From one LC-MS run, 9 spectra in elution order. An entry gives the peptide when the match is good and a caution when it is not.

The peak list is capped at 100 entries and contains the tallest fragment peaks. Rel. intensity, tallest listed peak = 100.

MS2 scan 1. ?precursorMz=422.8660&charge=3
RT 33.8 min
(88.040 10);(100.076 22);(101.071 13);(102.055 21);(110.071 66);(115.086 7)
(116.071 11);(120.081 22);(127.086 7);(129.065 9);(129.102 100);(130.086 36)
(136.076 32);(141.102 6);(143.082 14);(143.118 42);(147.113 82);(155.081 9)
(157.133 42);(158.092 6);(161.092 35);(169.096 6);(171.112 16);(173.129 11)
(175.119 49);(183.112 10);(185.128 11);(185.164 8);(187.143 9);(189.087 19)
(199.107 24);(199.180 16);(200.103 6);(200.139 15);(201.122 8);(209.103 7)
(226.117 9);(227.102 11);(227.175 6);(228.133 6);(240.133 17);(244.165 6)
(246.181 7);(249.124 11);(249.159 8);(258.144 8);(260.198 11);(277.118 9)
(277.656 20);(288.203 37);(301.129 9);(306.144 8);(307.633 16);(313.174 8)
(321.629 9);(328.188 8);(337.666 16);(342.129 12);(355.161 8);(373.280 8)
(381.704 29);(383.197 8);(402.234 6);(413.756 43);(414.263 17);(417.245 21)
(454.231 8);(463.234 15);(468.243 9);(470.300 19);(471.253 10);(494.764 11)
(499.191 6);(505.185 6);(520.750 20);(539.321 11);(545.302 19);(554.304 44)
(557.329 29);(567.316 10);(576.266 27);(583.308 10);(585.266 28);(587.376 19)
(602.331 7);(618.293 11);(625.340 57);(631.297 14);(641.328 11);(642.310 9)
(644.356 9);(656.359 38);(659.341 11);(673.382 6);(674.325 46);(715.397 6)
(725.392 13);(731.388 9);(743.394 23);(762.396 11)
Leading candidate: PEDYHAHEIR (near certain)
Monoisotopic mass: 1265.5789 Da
Mass error: -2.2 ppm
Share of listed intensity explained: 32%
Neutral mass: 1265.576 Da
Specificity: one end was not made by the enzyme
Identified fragments: D immonium at 88.040, E immonium at 102.055, H immonium at 110.071, Y immonium at 136.076, y1-NH3 at 158.092, y1 at 175.119, a2 at 199.107, b2 at 227.102, y4(2+) at 277.656, y2 at 288.203, y5(2+) at 313.174, b5(2+) at 321.629, b3 at 342.129, y6(2+) at 381.704, y3 at 417.245, y7-H2O(2+) at 454.231, y7(2+) at 463.234, y8(2+) at 520.750, y4 at 554.304, y9-H2O(2+) at 576.266, y9(2+) at 585.266, y5 at 625.340, y6 at 762.396

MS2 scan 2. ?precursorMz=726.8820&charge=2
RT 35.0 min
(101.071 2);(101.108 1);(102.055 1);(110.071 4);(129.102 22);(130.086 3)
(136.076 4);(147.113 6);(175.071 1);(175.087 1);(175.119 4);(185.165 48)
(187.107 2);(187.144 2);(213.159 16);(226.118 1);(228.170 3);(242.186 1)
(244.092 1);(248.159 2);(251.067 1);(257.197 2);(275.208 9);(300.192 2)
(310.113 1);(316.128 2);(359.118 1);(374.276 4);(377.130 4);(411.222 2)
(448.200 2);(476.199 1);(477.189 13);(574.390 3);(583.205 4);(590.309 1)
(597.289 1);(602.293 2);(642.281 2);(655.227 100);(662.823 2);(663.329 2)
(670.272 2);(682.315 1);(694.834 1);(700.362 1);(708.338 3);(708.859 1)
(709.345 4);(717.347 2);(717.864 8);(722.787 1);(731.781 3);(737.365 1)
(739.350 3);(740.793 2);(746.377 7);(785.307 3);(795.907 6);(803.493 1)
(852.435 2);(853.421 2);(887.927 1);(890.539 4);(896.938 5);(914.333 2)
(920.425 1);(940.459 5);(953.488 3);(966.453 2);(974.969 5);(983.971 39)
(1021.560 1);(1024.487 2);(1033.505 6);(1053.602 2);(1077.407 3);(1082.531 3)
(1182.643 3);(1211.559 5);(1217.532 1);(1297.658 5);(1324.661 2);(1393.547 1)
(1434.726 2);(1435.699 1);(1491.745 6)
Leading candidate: unknown
Neutral mass: 1451.749 Da

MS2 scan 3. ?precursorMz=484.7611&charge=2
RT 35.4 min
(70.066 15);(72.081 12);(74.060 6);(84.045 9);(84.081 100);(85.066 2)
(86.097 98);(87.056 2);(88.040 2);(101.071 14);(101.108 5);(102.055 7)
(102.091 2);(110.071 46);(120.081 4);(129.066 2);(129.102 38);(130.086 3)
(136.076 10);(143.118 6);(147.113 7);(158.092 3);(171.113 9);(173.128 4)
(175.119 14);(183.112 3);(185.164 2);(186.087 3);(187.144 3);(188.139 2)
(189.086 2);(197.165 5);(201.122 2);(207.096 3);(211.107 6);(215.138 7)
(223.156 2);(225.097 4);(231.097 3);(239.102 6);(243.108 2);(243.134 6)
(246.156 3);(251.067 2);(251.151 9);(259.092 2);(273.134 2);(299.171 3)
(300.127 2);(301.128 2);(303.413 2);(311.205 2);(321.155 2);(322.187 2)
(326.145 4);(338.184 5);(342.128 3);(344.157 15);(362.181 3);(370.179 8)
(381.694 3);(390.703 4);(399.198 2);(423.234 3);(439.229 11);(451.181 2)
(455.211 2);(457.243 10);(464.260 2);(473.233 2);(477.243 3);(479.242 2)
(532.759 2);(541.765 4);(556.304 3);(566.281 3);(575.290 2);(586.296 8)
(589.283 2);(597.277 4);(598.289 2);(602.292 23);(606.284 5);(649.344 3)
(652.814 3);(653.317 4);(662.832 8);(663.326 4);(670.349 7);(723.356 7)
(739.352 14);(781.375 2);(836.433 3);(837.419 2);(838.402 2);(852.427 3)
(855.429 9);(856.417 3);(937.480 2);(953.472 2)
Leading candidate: LGQNVLHST (near certain)
Monoisotopic mass: 967.5087 Da
Mass error: -1.1 ppm
Share of listed intensity explained: 41%
Neutral mass: 967.508 Da
Specificity: one end was not made by the enzyme
Identified fragments: V immonium at 72.081, T immonium at 74.060, Q-NH3 immonium at 84.045, L/I immonium at 86.097, N immonium at 87.056, Q immonium at 101.071, y1-H2O at 102.055, H immonium at 110.071, a2 at 143.118, b2 at 171.113, y2-H2O at 189.086, y2 at 207.096, b3 at 299.171, y3-H2O at 326.145, internal LHS at 338.184, y3 at 344.157, y7-H2O(2+) at 390.703, internal GQNV at 399.198, y4-H2O at 439.229, y4 at 457.243, internal NVLH at 464.260, y5 at 556.304, y6-NH3 at 653.317, y6 at 670.349, y7-NH3 at 781.375, y8-H2O at 837.419, y8-NH3 at 838.402, y8 at 855.429

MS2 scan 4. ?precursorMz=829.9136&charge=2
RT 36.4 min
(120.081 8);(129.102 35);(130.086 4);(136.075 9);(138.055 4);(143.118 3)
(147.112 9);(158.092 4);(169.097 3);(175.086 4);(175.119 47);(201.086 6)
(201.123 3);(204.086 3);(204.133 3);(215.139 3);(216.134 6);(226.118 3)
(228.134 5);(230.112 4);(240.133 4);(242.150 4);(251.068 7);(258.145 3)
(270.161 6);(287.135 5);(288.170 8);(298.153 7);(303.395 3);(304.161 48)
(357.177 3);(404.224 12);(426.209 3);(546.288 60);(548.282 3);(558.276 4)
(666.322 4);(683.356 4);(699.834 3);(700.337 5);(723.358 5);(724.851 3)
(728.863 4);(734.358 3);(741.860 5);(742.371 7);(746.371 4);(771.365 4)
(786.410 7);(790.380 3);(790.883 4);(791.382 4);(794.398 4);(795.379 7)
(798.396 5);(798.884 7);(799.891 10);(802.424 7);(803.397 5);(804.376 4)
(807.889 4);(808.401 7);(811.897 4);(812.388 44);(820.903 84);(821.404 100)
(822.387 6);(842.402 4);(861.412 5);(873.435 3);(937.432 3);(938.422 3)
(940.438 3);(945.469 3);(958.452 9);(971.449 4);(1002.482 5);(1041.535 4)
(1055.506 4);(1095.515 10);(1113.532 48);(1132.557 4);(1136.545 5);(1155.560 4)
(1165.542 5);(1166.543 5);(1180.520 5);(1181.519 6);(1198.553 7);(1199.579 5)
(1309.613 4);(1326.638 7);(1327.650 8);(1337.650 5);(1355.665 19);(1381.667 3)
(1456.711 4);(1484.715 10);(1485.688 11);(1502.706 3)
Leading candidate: W(+15.99)LQTREPADLEER (long shot)
Neutral mass: 1657.813 Da
Identified fragments: y1-NH3 at 158.092, internal PA at 169.097, a1 at 175.086, y1 at 175.119, internal QT at 230.112, internal LQ at 242.150, y2-NH3 at 287.135, a2 at 288.170, b2-H2O at 298.153, y2 at 304.161, b3-H2O at 426.209, y4 at 546.288, b5-H2O at 683.356, y12(2+) at 728.863, y7-NH3 at 812.388, precursor-H2O(2+) at 820.903, precursor-NH3(2+) at 821.404, y8-H2O at 940.438, y8 at 958.452, b9-H2O at 1095.515, b9 at 1113.532, y10-NH3 at 1198.553, y11-NH3 at 1326.638, y11-NH3 iso1 at 1327.650, b11-H2O at 1337.650, b11 at 1355.665, y12 at 1456.711, b12 at 1484.715

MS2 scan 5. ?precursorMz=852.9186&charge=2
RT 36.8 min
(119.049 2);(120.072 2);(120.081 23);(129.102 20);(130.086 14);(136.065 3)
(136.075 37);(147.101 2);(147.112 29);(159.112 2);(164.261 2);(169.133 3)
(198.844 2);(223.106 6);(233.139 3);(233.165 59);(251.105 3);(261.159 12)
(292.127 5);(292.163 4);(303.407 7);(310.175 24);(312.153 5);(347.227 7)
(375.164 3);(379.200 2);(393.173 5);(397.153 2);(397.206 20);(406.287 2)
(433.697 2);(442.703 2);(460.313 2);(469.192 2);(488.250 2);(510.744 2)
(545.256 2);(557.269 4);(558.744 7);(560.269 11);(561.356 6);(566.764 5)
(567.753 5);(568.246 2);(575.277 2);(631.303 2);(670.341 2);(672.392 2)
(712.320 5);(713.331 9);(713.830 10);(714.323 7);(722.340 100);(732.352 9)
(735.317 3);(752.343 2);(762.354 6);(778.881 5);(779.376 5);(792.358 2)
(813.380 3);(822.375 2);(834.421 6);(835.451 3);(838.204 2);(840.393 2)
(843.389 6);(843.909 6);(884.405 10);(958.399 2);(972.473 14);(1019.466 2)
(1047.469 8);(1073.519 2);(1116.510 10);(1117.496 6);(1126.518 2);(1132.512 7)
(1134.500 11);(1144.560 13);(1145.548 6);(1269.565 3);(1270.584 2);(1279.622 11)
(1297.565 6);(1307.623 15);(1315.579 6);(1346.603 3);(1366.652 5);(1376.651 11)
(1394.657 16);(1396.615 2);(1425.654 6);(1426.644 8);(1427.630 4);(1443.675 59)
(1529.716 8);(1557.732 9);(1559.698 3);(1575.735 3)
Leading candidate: FIPVDREDTAYSYK isolated at M+1 (near certain)
Monoisotopic mass: 1702.8203 Da
Share of listed intensity explained: 72%
Neutral mass: 1703.823 Da (M+1 peak)
Identified fragments: F immonium at 120.081, y1-H2O at 129.102, y1-NH3 at 130.086, Y immonium at 136.075, y1 at 147.112, a2 at 233.165, b2 at 261.159, y2-H2O at 292.163, y2 at 310.175, internal PVD at 312.153, y3-H2O at 379.200, y3 at 397.206, y4 at 560.269, y9(2+) at 566.764, y5 at 631.303, internal PVDRED at 712.320, y12-H2O(2+) at 713.331, y12-NH3(2+) at 713.830, y12(2+) at 722.340, y6 at 732.352, y13(2+) at 778.881, y13(2+) iso1 at 779.376, precursor-NH3(2+) at 843.909, y8-H2O at 958.399, b8 at 972.473, b9 at 1073.519, y9 at 1132.512, b10 at 1144.560, a11 at 1279.622, b11 at 1307.623, y11 at 1346.603, a12 at 1366.652, b12-H2O at 1376.651, b12 at 1394.657, y12-H2O at 1425.654, y12-NH3 at 1426.644, y12 at 1443.675, a13 at 1529.716, b13 at 1557.732

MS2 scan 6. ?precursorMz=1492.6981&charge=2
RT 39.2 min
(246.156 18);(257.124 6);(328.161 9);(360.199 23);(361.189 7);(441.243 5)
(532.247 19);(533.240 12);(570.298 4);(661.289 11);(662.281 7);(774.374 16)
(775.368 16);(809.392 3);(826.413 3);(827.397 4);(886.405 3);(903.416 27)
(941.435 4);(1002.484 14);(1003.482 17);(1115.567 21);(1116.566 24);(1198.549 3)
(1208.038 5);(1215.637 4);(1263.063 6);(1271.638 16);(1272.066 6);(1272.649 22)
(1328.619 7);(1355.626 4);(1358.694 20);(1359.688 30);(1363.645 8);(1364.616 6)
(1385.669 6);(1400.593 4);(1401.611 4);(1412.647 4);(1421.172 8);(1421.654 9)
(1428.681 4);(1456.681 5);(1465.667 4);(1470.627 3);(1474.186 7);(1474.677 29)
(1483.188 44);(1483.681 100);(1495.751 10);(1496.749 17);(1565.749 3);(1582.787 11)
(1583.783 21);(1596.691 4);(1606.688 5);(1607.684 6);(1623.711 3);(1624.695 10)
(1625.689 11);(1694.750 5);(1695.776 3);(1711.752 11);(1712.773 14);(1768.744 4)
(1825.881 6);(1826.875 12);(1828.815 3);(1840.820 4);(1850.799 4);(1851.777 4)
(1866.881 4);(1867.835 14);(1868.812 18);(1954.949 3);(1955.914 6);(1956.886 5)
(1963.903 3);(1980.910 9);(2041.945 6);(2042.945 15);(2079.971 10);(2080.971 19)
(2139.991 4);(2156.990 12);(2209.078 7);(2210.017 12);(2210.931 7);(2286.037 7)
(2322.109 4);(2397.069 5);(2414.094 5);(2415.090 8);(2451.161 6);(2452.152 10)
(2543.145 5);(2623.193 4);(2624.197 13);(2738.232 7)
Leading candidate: AANALQQEN(+0.98)SENESHSGVLVELEGDNAR isolated at M+2 (very likely)
Monoisotopic mass: 2981.3599 Da
Share of listed intensity explained: 72%
Neutral mass: 2983.382 Da (M+2 peak)
Identified fragments: y2 at 246.156, b3 at 257.124, b4 at 328.161, y3 at 360.199, b5 at 441.243, y5 at 532.247, y6 at 661.289, y7 at 774.374, b8-NH3 at 809.392, b8 at 826.413, y8-NH3 at 886.405, y8 at 903.416, b9 at 941.435, y9 at 1002.484, y9 iso1 at 1003.482, y10 at 1115.567, y10 iso1 at 1116.566, y22-H2O(2+) at 1198.549, y23-NH3(2+) at 1263.063, y12 at 1271.638, y12 iso1 at 1272.649, y13 at 1358.694, y13 iso1 at 1359.688, y25(2+) at 1363.645, b13 at 1400.593, precursor-NH3(2+) at 1483.188, precursor-NH3(2+) iso1 at 1483.681, y14 at 1495.751, y14 iso1 at 1496.749, y15-NH3 at 1565.749, y15 at 1582.787, y15 iso1 at 1583.783, a15 at 1596.691, b15-H2O at 1606.688, b15-NH3 at 1607.684, b15 at 1624.695, b15 iso1 at 1625.689, b17 at 1768.744, y17 at 1825.881, y17 iso1 at 1826.875, b18-NH3 at 1850.799, b18 at 1867.835, y18 at 1954.949, b19 at 1980.910, y19 at 2041.945, y19 iso1 at 2042.945, b20 at 2079.971, b20 iso1 at 2080.971, y20 at 2156.990, y21 at 2286.037, b22 at 2322.109, y22-NH3 at 2397.069, y22 at 2414.094, y22 iso1 at 2415.090, b23 at 2451.161, b23 iso1 at 2452.152, b25 at 2623.193, b25 iso1 at 2624.197

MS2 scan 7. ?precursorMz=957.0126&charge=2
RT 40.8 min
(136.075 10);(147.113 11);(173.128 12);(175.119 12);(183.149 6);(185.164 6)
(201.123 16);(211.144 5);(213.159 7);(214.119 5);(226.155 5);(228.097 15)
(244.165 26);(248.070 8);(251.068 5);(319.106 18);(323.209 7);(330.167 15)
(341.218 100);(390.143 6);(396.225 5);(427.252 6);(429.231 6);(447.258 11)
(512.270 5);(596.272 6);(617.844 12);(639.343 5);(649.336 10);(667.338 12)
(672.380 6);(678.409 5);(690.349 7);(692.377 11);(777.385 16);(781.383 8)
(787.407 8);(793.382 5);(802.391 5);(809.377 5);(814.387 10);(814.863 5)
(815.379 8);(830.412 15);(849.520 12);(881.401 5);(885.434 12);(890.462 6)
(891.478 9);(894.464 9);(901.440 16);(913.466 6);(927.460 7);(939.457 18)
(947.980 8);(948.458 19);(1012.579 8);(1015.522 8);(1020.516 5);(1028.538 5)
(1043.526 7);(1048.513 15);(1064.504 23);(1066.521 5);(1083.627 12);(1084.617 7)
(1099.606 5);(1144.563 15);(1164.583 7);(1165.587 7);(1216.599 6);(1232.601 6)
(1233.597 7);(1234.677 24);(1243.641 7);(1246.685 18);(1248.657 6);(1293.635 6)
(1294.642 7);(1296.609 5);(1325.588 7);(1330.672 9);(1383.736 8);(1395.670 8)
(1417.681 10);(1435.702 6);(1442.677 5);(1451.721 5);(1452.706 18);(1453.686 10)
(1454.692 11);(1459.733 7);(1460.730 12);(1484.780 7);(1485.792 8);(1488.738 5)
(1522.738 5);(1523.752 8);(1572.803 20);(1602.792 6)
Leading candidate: unidentified
Neutral mass: 1912.011 Da

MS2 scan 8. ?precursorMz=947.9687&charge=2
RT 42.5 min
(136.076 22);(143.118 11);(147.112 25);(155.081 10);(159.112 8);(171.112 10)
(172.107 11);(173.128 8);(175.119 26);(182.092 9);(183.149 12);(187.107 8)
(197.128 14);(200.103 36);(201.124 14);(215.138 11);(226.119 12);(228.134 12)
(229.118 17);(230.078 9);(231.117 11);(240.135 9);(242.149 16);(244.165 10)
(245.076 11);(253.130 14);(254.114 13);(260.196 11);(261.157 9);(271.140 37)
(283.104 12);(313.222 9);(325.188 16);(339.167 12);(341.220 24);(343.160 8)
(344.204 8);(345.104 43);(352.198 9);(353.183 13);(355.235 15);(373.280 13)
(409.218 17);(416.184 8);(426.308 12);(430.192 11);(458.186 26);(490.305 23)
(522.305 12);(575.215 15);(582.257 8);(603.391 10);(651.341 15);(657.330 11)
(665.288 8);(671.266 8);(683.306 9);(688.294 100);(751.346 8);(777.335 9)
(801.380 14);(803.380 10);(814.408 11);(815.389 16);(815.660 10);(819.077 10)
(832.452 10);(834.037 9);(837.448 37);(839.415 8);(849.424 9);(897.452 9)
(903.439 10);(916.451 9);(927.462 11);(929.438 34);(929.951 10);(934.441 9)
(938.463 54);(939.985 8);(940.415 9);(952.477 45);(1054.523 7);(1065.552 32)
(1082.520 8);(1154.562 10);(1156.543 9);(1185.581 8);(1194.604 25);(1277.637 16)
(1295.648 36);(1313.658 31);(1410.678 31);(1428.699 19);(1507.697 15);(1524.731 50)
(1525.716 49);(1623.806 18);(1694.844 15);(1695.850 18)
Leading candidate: QAAVNDTEIDSVELSFR isolated at M+1 (near certain)
Monoisotopic mass: 1892.9116 Da
Share of listed intensity explained: 39%
Neutral mass: 1893.923 Da (M+1 peak)
Identified fragments: a2 at 172.107, y1 at 175.119, b2-H2O at 182.092, b2 at 200.103, internal AAV at 242.149, b3-H2O at 253.130, b3-NH3 at 254.114, b3 at 271.140, b4-H2O at 352.198, b4-NH3 at 353.183, y3 at 409.218, internal VNDT at 430.192, y4 at 522.305, b6-NH3 at 582.257, y5 at 651.341, b7-NH3 at 683.306, y7 at 837.448, precursor-H2O(2+) at 938.463, y8 at 952.477, y9 at 1065.552, y10 at 1194.604, y11-H2O at 1277.637, y11 at 1295.648, y12 at 1410.678, y13-NH3 at 1507.697, y13 at 1524.731, y14 at 1623.806, y15 at 1694.844, y15 iso1 at 1695.850

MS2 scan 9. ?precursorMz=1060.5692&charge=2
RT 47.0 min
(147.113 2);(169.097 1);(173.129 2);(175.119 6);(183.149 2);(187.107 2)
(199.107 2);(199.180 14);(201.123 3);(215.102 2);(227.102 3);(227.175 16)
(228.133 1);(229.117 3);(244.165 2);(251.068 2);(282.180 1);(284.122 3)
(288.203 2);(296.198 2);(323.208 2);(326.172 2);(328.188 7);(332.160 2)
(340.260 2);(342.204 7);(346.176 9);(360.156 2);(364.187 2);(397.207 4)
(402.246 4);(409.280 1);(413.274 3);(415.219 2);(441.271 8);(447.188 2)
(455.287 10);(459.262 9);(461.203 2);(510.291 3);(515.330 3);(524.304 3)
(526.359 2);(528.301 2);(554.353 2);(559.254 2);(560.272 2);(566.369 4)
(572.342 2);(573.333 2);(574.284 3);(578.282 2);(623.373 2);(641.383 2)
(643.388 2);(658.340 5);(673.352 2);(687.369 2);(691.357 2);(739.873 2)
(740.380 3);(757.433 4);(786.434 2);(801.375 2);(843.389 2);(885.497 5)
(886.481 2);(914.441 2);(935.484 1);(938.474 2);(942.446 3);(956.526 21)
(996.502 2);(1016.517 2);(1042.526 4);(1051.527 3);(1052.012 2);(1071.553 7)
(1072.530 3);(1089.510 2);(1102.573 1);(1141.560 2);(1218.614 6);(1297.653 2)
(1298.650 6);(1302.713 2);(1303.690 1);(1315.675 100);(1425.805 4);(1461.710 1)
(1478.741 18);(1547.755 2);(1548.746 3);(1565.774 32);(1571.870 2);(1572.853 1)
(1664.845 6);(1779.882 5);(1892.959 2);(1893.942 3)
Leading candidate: LILDVSYPFDAQNQLNLR isolated at M+1 (near certain)
Monoisotopic mass: 2118.1110 Da
Share of listed intensity explained: 72%
Neutral mass: 2119.124 Da (M+1 peak)
Identified fragments: internal VS-H2O at 169.097, y1 at 175.119, internal VS at 187.107, a2 at 199.180, internal LD-CO at 201.123, internal DV at 215.102, b2 at 227.175, internal LN at 228.133, internal LD at 229.117, y2 at 288.203, internal LDV at 328.188, b3 at 340.260, internal ILD at 342.204, internal PFD at 360.156, y3 at 402.246, internal LDVS at 415.219, internal ILDV at 441.271, b4 at 455.287, y4 at 515.330, a5 at 526.359, b5 at 554.353, internal PFDAQ at 559.254, b6-H2O at 623.373, b6 at 641.383, y5 at 643.388, y11(2+) at 658.340, y12(2+) at 739.873, y12(2+) iso1 at 740.380, y6 at 757.433, b7-H2O at 786.434, y7 at 885.497, y16-NH3(2+) at 938.474, y8 at 956.526, y9 at 1071.553, y10 at 1218.614, y11-NH3 at 1298.650, y11 at 1315.675, y12-NH3 at 1461.710, y12 at 1478.741, y13-H2O at 1547.755, y13-NH3 at 1548.746, y13 at 1565.774, y14 at 1664.845, y15 at 1779.882, y16 at 1892.959

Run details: The peptides result from digestion with trypsin. Spectra were acquired by HCD fragmentation; the instrument was Orbitrap Fusion.